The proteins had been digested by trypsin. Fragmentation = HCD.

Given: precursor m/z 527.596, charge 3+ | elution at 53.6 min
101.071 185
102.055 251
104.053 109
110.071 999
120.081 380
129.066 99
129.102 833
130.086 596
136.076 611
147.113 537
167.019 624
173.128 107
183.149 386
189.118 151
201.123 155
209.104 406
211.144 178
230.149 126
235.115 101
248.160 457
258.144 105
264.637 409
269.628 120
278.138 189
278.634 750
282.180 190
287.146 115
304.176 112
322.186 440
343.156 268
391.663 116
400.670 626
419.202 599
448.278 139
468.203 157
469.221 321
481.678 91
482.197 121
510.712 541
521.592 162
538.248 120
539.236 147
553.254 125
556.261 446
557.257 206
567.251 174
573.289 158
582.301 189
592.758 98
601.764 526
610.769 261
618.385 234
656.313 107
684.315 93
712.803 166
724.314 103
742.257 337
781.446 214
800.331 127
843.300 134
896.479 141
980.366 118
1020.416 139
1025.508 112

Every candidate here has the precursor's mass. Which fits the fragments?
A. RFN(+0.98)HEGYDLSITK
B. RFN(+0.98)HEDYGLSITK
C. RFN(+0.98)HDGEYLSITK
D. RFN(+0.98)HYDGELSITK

RFN(+0.98)HEDYGLSITK (B). Count of matched b and y ions: 14 for A, 19 for B, 12 for C and 12 for D.

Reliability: 99%
Assigned peaks: Imm-E = 102.055, Imm-H = 110.071, Imm-F = 120.081, y1-18 = 129.102, y1-17 = 130.086, Imm-Y = 136.076, y1 = 147.113, int LS-28 = 173.128, int LS = 201.123, y2-18 = 230.149, y2 = 248.160, int GLS = 258.144, b4-18^2+ = 269.628, b4^2+ = 278.634, b2-17 = 287.146, b2 = 304.176, b5^2+ = 343.156, b6-18^2+ = 391.663, b6^2+ = 400.670, b3 = 419.202, y4 = 448.278, b7^2+ = 482.197, b8^2+ = 510.712, precursor-18^3+ = 521.592, b4-18 = 538.248, b4-17 = 539.236, b4 = 556.261, b9^2+ = 567.251, b10-18^2+ = 601.764, b10^2+ = 610.769, y6 = 618.385, y7 = 781.446, b6 = 800.331, y8 = 896.479, b8 = 1020.416, y9 = 1025.508